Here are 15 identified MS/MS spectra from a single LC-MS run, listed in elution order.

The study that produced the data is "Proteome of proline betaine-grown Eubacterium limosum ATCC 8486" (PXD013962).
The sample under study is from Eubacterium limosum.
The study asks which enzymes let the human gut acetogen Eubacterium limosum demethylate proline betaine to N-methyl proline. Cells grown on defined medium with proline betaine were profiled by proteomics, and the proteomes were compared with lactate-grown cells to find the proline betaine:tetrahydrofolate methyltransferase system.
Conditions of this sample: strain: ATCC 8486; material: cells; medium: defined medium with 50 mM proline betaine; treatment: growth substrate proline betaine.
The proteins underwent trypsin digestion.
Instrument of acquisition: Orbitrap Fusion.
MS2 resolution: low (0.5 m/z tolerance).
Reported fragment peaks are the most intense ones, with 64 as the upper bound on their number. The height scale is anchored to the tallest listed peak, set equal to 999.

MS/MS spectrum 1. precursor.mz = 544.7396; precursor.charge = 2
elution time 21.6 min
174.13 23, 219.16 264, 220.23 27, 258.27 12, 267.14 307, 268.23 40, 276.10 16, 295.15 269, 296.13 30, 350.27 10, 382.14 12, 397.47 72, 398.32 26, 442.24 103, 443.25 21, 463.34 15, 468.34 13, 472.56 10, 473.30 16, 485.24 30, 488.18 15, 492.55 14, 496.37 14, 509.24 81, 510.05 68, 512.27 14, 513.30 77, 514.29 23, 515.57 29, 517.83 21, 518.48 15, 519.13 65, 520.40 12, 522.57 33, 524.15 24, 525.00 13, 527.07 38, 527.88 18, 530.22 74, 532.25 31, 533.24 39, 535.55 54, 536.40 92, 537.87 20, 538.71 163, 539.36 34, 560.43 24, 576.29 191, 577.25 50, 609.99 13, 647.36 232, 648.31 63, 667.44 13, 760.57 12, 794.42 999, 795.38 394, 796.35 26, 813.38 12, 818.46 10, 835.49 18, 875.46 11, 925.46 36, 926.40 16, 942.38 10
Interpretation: YMFAGNEEK (99%)
Annotation: y5 at 576.29; y6 at 647.36; y7 at 794.42; b2 at 295.15; b3 at 442.24; b4 at 513.30; b7 at 813.38; a2 at 267.14; a4 at 485.24; b3 isotope at 443.25; b4 isotope at 514.29; y5 isotope at 577.25; y6 isotope at 648.31; y7 isotope at 795.38

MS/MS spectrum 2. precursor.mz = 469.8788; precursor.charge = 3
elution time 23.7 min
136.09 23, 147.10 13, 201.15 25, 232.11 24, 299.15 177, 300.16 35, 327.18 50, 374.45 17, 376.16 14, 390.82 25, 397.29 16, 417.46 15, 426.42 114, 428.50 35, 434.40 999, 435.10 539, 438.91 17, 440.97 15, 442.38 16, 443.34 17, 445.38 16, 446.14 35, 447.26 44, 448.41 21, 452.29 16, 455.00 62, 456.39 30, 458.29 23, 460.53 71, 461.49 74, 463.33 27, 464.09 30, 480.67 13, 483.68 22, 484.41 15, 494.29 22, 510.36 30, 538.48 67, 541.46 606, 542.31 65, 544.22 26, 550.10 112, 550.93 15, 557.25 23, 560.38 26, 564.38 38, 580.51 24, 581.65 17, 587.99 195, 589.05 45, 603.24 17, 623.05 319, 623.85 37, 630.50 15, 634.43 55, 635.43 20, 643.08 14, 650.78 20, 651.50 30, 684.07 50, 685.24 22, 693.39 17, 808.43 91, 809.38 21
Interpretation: YYDDAGYLYHK (99%)
Annotation: y3 at 447.26; y4 at 560.38; y6++ at 390.82; y7++ at 426.42; y9++ at 541.46; y10++ at 623.05; b2 at 327.18; b4 at 557.25; a2 at 299.15

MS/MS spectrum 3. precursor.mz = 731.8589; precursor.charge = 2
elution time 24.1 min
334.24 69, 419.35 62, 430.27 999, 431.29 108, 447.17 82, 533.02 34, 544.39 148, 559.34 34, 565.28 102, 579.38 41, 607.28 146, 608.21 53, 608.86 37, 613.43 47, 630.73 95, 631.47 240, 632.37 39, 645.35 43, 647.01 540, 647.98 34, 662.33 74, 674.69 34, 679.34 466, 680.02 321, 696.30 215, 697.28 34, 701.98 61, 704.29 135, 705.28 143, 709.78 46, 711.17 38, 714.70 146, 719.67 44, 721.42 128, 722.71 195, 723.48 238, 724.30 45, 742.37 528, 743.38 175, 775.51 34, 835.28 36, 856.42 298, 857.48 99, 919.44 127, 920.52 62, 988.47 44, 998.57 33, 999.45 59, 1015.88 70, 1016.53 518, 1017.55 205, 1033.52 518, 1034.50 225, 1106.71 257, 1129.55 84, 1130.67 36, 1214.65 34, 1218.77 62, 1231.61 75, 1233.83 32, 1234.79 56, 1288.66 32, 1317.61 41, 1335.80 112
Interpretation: AVYLC[Carbamidomethyl]NPTNPTGR (99%)
Annotation: y4 at 430.27; y5 at 544.39; y6 at 645.35; y7 at 742.37; y8 at 856.42; y9 at 1016.53; y10 at 1129.55; y10++ at 565.28; y11++ at 647.01; y12++ at 696.30; b3 at 334.24; b4 at 447.17; b5 at 607.28; b6 at 721.42; b8 at 919.44; b9 at 1033.52; b11 at 1231.61; b12 at 1288.66; y9-H2O at 998.57; y9-NH3 at 999.45; b6-NH3 at 704.29; b11-NH3 at 1214.65; a4 at 419.35; a5 at 579.38; prec-H2O++ at 722.71; y4 isotope at 431.29; b5 isotope at 608.21; y7 isotope at 743.38; y8 isotope at 857.48; b8 isotope at 920.52; y9 isotope at 1017.55; b9 isotope at 1034.50

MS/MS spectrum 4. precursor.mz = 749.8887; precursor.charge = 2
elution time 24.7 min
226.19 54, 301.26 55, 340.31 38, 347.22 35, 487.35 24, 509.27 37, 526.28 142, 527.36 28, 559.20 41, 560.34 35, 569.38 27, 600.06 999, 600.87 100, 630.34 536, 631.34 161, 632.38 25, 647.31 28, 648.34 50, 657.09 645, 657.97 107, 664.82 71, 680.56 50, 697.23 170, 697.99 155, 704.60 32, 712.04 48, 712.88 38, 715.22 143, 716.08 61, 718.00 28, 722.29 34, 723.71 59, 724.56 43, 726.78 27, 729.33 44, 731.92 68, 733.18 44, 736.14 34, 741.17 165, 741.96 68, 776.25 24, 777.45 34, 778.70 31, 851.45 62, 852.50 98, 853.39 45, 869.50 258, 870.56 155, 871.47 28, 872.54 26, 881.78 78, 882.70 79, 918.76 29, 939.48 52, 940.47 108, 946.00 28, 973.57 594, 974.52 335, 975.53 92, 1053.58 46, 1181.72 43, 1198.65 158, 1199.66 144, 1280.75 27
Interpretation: SVNPQPFVPADTAR (90%)
Annotation: y3 at 347.22; y6 at 630.34; y7 at 729.33; y9 at 973.57; y9++ at 487.35; y11 at 1198.65; y11++ at 600.06; y12++ at 657.09; b3 at 301.26; b5 at 526.28; b8 at 869.50; b5-NH3 at 509.27; b8-H2O at 851.45; b8-NH3 at 852.50; prec-H2O++ at 741.17; b5 isotope at 527.36; y6 isotope at 631.34; b8-NH3 isotope at 853.39; b8 isotope at 870.56; y9 isotope at 974.52; y11 isotope at 1199.66

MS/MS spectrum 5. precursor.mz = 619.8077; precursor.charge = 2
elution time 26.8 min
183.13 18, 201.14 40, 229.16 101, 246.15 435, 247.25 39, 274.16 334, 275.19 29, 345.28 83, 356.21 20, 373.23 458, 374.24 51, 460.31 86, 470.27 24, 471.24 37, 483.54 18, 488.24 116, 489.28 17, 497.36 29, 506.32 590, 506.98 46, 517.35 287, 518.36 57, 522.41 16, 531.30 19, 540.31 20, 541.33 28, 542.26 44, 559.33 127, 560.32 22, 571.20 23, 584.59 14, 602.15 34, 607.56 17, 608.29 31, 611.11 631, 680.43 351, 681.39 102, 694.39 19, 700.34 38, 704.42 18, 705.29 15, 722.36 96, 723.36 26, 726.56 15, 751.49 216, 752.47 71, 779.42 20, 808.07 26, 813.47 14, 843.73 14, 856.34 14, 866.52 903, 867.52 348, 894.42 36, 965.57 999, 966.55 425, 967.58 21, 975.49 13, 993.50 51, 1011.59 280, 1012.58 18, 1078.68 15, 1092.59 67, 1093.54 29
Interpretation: C[Carbamidomethyl]LVDAYGDVVK (99%)
Annotation: y4 at 460.31; y5 at 517.35; y6 at 680.43; y7 at 751.49; y8 at 866.52; y9 at 965.57; b2 at 274.16; b3 at 373.23; b4 at 488.24; b5 at 559.33; b6 at 722.36; b7 at 779.42; b8 at 894.42; b9 at 993.50; b10 at 1092.59; y2-NH3 at 229.16; b3-NH3 at 356.21; b4-H2O at 470.27; b4-NH3 at 471.24; b5-H2O at 541.33; b5-NH3 at 542.26; b9-H2O at 975.49; a2 or y2 at 246.15; y3 or a3 at 345.28; prec-H2O++ at 611.11; b3 isotope at 374.24; b4 isotope at 489.28; y5 isotope at 518.36; b5 isotope at 560.32; y6 isotope at 681.39; b6 isotope at 723.36; y7 isotope at 752.47; y8 isotope at 867.52; y9 isotope at 966.55; b10 isotope at 1093.54

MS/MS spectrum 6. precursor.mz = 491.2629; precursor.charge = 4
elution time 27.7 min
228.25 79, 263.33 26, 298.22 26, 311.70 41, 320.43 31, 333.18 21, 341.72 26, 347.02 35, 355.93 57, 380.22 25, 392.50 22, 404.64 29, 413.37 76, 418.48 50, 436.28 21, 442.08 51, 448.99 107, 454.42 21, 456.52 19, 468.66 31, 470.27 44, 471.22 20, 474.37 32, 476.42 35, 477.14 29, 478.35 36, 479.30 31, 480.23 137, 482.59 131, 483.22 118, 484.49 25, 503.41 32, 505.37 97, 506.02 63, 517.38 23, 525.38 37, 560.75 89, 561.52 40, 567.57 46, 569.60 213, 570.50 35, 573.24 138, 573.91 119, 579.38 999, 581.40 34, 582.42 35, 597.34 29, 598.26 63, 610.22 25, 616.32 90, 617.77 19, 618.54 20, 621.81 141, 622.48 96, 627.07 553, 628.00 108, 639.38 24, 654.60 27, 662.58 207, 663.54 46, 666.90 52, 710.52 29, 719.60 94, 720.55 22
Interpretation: VKPAENADQILEHLKGEA (99%)
Annotation: y5 at 517.38; y8++ at 448.99; y9++ at 505.37; y10++ at 569.60; y11++ at 627.07; y12++ at 662.58; y13++ at 719.60; y13+++ at 480.23; y16+++ at 579.38; y17+++ at 621.81; b2 at 228.25; b6 at 639.38; b13+++ at 482.59

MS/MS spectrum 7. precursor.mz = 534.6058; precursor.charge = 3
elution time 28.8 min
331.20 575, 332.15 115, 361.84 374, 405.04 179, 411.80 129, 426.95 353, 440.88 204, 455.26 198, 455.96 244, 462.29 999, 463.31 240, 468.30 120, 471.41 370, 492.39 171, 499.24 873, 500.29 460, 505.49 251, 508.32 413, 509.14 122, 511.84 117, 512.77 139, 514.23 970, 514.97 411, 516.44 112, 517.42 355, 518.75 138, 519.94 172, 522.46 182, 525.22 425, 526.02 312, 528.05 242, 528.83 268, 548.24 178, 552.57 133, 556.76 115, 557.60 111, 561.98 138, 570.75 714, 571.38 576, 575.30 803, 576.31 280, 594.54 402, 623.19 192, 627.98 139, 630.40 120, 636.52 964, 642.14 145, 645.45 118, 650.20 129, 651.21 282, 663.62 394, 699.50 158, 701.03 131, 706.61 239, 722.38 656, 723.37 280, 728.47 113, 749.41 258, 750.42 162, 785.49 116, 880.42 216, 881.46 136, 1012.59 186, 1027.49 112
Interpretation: KIYAASDMFLMPSK (99%)
Annotation: y3 at 331.20; y4 at 462.29; y5 at 575.30; y6 at 722.38; y6++ at 361.84; b7 at 749.41; b8 at 880.42; b8++ at 440.88; b9 at 1027.49; b9++ at 514.23; b10++ at 570.75; b11++ at 636.52; b10-H2O++ at 561.98; b13++ or y13-H2O++ at 728.47; y4 isotope at 463.31; y5 isotope at 576.31; y6 isotope at 723.37; b7 isotope at 750.42; b8 isotope at 881.46

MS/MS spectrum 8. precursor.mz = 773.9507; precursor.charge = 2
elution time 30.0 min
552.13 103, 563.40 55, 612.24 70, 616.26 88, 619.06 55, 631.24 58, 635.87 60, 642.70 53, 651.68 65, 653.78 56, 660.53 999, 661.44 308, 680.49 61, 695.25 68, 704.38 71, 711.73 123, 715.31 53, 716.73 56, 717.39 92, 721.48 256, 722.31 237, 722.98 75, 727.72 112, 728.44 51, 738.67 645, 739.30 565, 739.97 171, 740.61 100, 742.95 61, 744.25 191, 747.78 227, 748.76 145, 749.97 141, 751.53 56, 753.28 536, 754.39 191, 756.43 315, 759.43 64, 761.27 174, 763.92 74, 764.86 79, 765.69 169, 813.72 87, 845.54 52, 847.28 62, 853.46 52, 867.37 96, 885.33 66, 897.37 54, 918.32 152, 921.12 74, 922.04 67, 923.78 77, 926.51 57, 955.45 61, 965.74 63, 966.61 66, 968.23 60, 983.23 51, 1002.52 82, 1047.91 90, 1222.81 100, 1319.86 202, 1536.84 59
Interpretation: NIPVGTLVHNIELK (99%)
Annotation: y5 at 616.26; y6 at 753.28; y8 at 965.74; y11 at 1222.81; y12 at 1319.86; y12++ at 660.53; y13++ at 717.39; y6 isotope at 754.39

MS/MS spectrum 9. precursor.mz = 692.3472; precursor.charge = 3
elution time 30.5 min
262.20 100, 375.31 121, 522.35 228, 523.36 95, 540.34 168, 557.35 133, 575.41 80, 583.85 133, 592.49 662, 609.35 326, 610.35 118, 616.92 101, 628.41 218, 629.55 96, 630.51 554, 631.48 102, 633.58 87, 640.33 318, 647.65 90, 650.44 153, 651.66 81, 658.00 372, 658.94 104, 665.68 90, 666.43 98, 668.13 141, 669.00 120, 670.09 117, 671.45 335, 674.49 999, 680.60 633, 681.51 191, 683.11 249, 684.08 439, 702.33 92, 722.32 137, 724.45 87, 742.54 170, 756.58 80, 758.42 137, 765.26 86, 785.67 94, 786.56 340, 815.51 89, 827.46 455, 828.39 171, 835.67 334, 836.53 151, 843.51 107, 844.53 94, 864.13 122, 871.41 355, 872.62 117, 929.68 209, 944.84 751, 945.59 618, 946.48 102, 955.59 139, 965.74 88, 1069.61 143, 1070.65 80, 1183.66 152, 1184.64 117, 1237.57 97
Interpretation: NANDMGVIC[Carbamidomethyl]GVTTNPSLIAK (90%)
Annotation: y6 at 628.41; y7 at 742.54; y8 at 843.51; y9 at 944.84; y10++ at 522.35; b7 at 702.33; b8 at 815.51; b12++ at 616.92; b18++ at 929.68; b11-H2O++ at 557.35; b17-H2O++ at 864.13; a6 at 575.41; b14++ or y7-H2O at 724.45; y6 isotope at 629.55

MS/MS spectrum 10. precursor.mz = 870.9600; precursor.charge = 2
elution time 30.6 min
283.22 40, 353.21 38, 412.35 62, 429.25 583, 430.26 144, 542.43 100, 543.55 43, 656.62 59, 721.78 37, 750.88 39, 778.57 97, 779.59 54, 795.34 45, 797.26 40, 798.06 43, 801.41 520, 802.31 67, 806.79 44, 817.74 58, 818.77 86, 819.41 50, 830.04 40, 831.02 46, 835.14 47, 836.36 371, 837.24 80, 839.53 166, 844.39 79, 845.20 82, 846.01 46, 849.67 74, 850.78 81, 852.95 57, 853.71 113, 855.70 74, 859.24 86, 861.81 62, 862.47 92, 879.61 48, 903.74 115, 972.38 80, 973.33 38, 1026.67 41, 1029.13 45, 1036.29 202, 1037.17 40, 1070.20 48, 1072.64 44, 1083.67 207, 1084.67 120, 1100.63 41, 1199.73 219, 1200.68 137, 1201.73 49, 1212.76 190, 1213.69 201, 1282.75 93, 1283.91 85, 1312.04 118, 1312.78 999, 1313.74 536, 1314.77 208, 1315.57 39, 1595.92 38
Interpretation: AGLGMVEGFTHVIPNAK (99%)
Annotation: y4 at 429.25; y5 at 542.43; y7 at 778.57; y8 at 879.61; y9 at 1026.67; y10 at 1083.67; y11 at 1212.76; y12++ at 656.62; b5 at 430.26; b9 at 862.47; b11 at 1100.63; b12 at 1199.73; b13 at 1312.78; y15-NH3 at 1595.92; a11 at 1072.64; y5 isotope at 543.55; y7 isotope at 779.59; y10 isotope at 1084.67; b12 isotope at 1200.68; b13 isotope at 1313.74

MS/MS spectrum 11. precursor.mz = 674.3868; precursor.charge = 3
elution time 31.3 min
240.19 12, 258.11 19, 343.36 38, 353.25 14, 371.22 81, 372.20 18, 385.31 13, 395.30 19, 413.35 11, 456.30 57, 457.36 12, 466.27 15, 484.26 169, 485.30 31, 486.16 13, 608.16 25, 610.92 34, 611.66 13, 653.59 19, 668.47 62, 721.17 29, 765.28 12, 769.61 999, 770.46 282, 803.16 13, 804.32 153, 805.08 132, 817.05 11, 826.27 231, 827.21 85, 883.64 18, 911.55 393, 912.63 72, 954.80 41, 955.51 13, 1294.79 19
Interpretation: ISGLLPGYPLVLHGSSSVPK (90%)
Annotation: y3 at 343.36; y9 at 911.55; y12++ at 610.92; y14++ at 721.17; y15++ at 769.61; y16++ at 826.27; y19++ at 954.80; b3 at 258.11; b4 at 371.22; b5 at 484.26; prec-H2O+++ at 668.47; b4 isotope at 372.20; b5 isotope at 485.30; y9 isotope at 912.63

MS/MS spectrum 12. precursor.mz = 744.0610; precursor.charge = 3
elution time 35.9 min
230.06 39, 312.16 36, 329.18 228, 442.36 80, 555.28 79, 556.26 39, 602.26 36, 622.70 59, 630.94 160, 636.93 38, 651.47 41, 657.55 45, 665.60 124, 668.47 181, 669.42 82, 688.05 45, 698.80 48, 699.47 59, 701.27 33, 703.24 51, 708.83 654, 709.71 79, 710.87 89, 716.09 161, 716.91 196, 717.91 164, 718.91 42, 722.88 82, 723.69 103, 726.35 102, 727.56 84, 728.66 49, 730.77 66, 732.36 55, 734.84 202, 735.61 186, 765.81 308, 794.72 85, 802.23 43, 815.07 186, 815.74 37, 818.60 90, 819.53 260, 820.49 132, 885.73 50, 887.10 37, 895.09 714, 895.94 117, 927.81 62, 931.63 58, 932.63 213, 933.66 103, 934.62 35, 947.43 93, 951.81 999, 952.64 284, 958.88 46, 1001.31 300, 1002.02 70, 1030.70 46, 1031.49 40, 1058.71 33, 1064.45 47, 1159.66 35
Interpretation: NDVIC[Carbamidomethyl]VVTGC[Carbamidomethyl]AAQAAAKAGLLK (90%)
Annotation: y13++ at 636.93; y14++ at 665.60; y15++ at 716.09; y17++ at 815.07; y18++ at 895.09; y19++ at 951.81; y20++ at 1001.31; y21++ at 1058.71; b2 at 230.06; b3 at 329.18; b4 at 442.36; b5 at 602.26; b6 at 701.27; b12++ at 630.94; b3-NH3 at 312.16; b15++ or y16++ at 765.81

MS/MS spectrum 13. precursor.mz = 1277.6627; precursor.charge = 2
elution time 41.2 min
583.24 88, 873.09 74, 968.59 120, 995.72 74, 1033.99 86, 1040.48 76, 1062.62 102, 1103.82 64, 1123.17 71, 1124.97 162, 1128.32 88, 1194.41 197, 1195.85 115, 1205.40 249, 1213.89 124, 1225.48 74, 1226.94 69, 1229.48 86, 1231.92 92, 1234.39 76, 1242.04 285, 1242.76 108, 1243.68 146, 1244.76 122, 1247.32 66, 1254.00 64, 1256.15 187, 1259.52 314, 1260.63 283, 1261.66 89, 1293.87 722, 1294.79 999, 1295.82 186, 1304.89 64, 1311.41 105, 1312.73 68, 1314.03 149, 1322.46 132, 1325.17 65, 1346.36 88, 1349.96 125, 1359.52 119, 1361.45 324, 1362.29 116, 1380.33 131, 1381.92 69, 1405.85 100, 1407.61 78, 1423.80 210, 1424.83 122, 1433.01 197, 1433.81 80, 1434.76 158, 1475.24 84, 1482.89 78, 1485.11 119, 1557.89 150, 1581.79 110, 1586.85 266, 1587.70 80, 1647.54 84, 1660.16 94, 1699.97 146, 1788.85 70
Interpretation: LQLNDASLLYEPETSIALGFGFR (90%)
Annotation: y5 at 583.24; y12 at 1294.79; y13 at 1423.80; y14 at 1586.85; y15 at 1699.97; b9 at 968.59; y13-H2O at 1405.85; b11-H2O at 1242.76; b11-NH3 at 1243.68; a10 at 1103.82; b11-NH3 isotope at 1244.76; y12 isotope at 1295.82; y13 isotope at 1424.83; y14 isotope at 1587.70

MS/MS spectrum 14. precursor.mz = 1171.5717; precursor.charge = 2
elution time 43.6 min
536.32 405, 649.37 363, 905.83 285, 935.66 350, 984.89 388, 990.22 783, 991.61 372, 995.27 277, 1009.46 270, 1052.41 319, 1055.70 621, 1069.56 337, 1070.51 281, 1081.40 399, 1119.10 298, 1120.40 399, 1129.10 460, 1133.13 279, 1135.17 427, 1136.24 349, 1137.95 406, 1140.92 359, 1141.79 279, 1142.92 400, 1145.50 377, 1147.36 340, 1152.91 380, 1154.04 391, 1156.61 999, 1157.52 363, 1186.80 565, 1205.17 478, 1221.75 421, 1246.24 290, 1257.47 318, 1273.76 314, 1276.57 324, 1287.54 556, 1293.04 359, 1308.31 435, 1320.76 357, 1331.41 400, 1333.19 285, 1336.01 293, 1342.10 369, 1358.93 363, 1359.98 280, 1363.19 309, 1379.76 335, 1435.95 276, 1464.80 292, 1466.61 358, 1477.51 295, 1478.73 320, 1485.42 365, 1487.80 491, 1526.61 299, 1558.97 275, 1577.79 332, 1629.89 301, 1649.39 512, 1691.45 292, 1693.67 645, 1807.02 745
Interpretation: NTEALIAAAEAMSQEYLNQFK (90%)
Annotation: y4 at 536.32; y5 at 649.37; y8 at 1069.56; y9 at 1156.61; y10 at 1287.54; y11 at 1358.93; y12 at 1487.80; y13 at 1558.97; y14 at 1629.89; b11 at 1055.70; b12 at 1186.80; b13 at 1273.76; b17 at 1807.02; y8 isotope at 1070.51; y9 isotope at 1157.52; y11 isotope at 1359.98

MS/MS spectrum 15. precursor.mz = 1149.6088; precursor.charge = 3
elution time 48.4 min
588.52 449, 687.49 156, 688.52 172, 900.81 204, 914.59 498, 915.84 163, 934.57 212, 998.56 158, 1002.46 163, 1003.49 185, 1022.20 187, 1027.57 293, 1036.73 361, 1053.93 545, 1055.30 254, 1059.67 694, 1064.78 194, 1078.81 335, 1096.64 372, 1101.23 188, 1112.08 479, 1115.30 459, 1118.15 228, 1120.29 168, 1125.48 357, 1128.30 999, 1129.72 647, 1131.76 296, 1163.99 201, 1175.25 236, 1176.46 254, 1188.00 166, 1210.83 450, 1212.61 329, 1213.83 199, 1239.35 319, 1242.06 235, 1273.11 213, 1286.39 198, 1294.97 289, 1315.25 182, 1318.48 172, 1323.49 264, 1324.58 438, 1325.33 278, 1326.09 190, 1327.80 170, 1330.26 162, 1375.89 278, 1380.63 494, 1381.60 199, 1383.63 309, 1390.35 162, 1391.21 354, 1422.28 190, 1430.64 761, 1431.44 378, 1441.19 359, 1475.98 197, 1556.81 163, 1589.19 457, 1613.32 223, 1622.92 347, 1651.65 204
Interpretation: TGIPVVTMPITDKVFDDEIYNALNLVGDVLGK (90%)
Annotation: y6 at 588.52; y7 at 687.49; y9 at 914.59; y10 at 1027.57; y12 at 1212.61; y13 at 1375.89; y13++ at 688.52; y20++ at 1112.08; y25++ at 1390.35; y26++ at 1441.19; y29+++ at 1059.67; b19++ at 1036.73; b20++ at 1118.15; b21++ at 1175.25; b22++ at 1210.83; b25++ at 1380.63; b26++ at 1430.64; b24-H2O++ at 1315.25; b29-H2O++ at 1556.81; b24++ or y24++ at 1324.58